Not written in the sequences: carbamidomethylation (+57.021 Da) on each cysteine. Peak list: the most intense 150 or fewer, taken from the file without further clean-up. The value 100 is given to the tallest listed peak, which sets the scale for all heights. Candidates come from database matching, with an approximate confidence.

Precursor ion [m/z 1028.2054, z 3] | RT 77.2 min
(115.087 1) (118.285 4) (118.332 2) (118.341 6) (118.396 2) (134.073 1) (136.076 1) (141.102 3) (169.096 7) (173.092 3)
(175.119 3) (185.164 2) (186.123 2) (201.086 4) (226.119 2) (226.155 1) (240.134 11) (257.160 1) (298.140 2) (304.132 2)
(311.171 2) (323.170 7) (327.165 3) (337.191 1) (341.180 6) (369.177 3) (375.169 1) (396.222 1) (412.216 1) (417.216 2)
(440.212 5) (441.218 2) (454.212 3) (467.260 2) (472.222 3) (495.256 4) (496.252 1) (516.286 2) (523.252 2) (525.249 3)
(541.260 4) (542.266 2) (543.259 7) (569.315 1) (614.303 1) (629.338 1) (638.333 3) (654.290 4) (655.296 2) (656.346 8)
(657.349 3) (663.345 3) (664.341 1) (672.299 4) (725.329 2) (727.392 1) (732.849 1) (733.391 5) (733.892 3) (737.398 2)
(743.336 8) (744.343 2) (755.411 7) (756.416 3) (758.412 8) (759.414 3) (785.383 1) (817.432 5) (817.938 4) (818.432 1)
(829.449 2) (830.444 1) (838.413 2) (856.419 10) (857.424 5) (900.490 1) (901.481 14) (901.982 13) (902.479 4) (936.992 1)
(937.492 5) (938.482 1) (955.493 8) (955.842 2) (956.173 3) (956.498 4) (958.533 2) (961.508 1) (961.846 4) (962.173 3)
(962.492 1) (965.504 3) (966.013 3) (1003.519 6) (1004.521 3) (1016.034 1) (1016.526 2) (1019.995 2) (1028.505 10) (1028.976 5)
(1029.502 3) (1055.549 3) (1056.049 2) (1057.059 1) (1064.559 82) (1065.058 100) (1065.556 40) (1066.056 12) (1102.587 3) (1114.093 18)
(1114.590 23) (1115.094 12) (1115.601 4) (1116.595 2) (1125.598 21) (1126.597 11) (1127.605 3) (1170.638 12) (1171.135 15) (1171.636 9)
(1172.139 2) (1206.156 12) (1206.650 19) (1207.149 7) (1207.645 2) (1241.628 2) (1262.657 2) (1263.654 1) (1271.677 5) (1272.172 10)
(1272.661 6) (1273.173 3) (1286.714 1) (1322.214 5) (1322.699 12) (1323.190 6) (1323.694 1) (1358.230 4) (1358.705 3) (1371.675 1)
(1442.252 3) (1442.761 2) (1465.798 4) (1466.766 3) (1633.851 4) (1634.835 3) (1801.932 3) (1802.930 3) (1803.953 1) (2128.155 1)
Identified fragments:
mz,ion
175.12,y1
758.41,y7
829.45,y8
900.49,y9
1125.60,y11
733.39,y14^2+
1633.85,y16
817.43,y16^2+
1801.93,y18
901.48,y18^2+
936.99,y19^2+
965.50,y20^2+
1016.03,y21^2+
1064.56,y22^2+
1114.09,y23^2+
1170.64,y24^2+
1206.16,y25^2+
1271.68,y26^2+
1322.21,y27^2+
961.51,y30^3+
1004.52,y31^3+
201.09,b2
298.14,b3
369.18,b4
440.21,b5
541.26,b6
672.30,b7
743.34,b8
856.42,b9
955.49,b10
186.12,y3-H2O^2+
1055.55,y22-H2O^2+
1262.66,y26-H2O^2+
523.25,b6-H2O
654.29,b7-H2O
725.33,b8-H2O
838.41,b9-H2O
937.49,b10-H2O
173.09,a2
341.18,a4
412.22,a5
141.10,internal PA-CO
169.10,internal PA
226.12,internal PQ
226.16,internal PK
240.13,internal PAA
304.13,internal ATM
327.17,internal PTGA
375.17,internal AATM
417.22,internal TMAL
472.22,internal PAATM
495.26,internal PTGAPA
543.26,internal PAATMA
441.22,b5 isotope
542.27,b6 isotope
655.30,b7-H2O isotope
733.89,y14^2+ isotope
744.34,b8 isotope
759.41,y7 isotope
817.94,y16^2+ isotope
818.43,y16^2+ 2nd isotope
857.42,b9 isotope
901.98,y18^2+ isotope
902.48,y18^2+ 2nd isotope
956.50,b10 isotope
966.01,y20^2+ isotope
1056.05,y22-H2O^2+ isotope
1065.06,y22^2+ isotope
1065.56,y22^2+ 2nd isotope
1066.06,y22^2+ 3rd isotope
1114.59,y23^2+ isotope
1115.09,y23^2+ 2nd isotope
1115.60,y23^2+ 3rd isotope
1126.60,y11 isotope
1127.61,y11 2nd isotope
1171.14,y24^2+ isotope
1171.64,y24^2+ 2nd isotope
1172.14,y24^2+ 3rd isotope
1206.65,y25^2+ isotope
1207.15,y25^2+ 2nd isotope
1207.65,y25^2+ 3rd isotope
1272.17,y26^2+ isotope
1802.93,y18 isotope
First choice: AEPAATMALVPTGAPAPAPKDPQAAPGSQLTR
ID confidence: very strong
PTMs: none
Molecular formula: C134H220N38O43S
Calculated mass: 3081.5917 Da
Precursor error: +0.9 ppm
Cleavages seen: 21 of 31
Observed mass: 3081.594 Da

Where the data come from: Taxonomy: Marchantia polymorpha. Experimental condition: run type: fraction series; material: thallus with rhizoids; pooled conditions: Tak-1, Tak-2, Mpfer-1, Mpmri-1; extract: strong cation exchange fractionation; fraction: SCX fraction 5. The digest was prepared with trypsin. Fragmentation was carried out by HCD, with Q Exactive Plus as the instrument.